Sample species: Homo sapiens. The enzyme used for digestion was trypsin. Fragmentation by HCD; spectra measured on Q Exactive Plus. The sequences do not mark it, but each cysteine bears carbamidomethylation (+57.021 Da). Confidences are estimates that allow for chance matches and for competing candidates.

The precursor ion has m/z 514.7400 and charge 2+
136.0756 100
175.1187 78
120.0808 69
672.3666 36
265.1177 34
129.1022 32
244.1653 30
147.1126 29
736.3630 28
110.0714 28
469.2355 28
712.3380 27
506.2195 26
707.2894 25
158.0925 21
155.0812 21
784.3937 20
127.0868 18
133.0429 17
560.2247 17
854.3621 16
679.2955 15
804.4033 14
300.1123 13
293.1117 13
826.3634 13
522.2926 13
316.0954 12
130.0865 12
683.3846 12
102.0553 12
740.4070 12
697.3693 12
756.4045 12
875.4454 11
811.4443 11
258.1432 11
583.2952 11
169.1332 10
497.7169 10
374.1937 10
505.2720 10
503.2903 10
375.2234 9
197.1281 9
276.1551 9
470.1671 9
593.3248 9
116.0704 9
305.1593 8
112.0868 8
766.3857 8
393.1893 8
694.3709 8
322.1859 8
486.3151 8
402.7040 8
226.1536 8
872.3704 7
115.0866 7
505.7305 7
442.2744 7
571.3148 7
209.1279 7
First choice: CRENFFR (confidence 0.98)
Modified residues: only the fixed ones
Formula: C44H65N15O12S
Precursor mass error: -0.3 ppm
Share of listed intensity explained: 35%
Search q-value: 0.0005
Species: Homo sapiens
Neutral mass: 1027.465 Da
Order not shown by the fragments: C1-R2
Peak identities: 175.1187 -> y1; 120.0808 -> imm F; 712.3380 -> y5; 506.2195 -> prec-NH3^2; 707.2894 -> b5; 158.0925 -> y1-NH3; 133.0429 -> a1; 560.2247 -> b4; 854.3621 -> b6; 679.2955 -> a5; 300.1123 -> b2-NH3; 826.3634 -> a6; 102.0553 -> imm E; 583.2952 -> y4; 305.1593 -> y2-NH3; 112.0868 -> imm R-NH3; 322.1859 -> y2; 505.7305 -> prec-H2O^2